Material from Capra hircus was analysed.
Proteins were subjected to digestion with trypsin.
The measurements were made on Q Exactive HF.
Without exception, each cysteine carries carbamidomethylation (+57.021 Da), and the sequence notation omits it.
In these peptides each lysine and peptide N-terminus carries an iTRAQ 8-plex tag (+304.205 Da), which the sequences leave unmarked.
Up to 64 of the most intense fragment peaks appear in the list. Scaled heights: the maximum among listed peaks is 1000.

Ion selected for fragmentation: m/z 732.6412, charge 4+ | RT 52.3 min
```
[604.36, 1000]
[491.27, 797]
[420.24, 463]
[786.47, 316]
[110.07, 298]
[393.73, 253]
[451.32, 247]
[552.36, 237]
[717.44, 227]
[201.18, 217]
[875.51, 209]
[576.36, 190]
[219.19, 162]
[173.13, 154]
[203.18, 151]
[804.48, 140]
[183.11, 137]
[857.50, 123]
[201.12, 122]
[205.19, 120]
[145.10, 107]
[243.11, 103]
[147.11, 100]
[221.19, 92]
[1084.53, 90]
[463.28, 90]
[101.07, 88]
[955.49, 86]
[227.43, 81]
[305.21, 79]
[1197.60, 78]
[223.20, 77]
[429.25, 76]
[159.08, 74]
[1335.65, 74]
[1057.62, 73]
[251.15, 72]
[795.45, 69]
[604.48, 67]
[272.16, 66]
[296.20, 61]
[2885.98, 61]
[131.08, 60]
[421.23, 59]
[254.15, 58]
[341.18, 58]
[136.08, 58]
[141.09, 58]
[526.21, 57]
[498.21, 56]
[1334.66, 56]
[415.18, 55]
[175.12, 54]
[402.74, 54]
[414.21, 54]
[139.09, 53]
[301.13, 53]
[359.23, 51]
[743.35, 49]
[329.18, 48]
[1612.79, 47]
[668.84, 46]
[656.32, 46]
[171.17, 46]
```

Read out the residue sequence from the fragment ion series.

The 4+ precursor ion, m/z 732.6412, has neutral mass 2926.536 Da.

Here is the y series, read from the C-terminus and starting from water plus a proton (19.018):
y1 451.32: +432.30 = K(+304.21)
y2 552.36: +101.04 = T
y4 795.45: +243.09 = maybe D + Q, or E + N, or G + W; order not shown
y5 955.49: +160.04 = C(+57.02)
y6 1084.53: +129.04 = E
y7 1197.60: +113.07 = L/I
y8 1334.66: +137.06 = H
What is left from the last y ion to MH+: 1592.88 = unidentified residues

b ions, from the N-terminus, starting at a proton (1.007):
b1 420.24: +419.23 = D with the terminal +304.21
b2 491.27: +71.03 = A
b3 604.36: +113.09 = L/I
b4 717.44: +113.08 = L/I
b5 804.48: +87.04 = S
b6 875.51: +71.03 = A

Joining the ladders at b 875.51 and y 1334.66: 718.38 = unidentified residues

Result: DALLSA[718.38]HLEC[243.09]TK, incomplete where a mass is shown. I and L are not distinguished.

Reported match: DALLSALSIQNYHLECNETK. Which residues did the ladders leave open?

718.38 = LSIQNY (calculated 718.365)
243.09 = NE (calculated 243.086)
Peptide mass: 2926.532 Da (calculated).

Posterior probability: 99%
Fragment annotation: 101.07 imm(Q) | 110.07 imm(H) | 131.08 internal SA-CO | 136.08 imm(Y) | 159.08 internal SA | 173.13 internal LS-CO | 183.11 internal LS-H2O | 201.12 internal LS | 243.11 internal QN | 251.15 internal HL | 305.21 intact tag | 329.18 internal SIQ | 414.21 internal YHL | 420.24 b1 | 451.32 y1 | 463.28 a2 | 491.27 b2 | 552.36 y2 | 576.36 a3 | 604.36 b3 | 717.44 b4 | 786.47 b5-H2O | 795.45 y4 | 804.48 b5 | 857.50 b6-H2O | 875.51 b6 | 955.49 y5 | 1057.62 b8-H2O | 1084.53 y6 | 1197.60 y7 | 1334.66 y8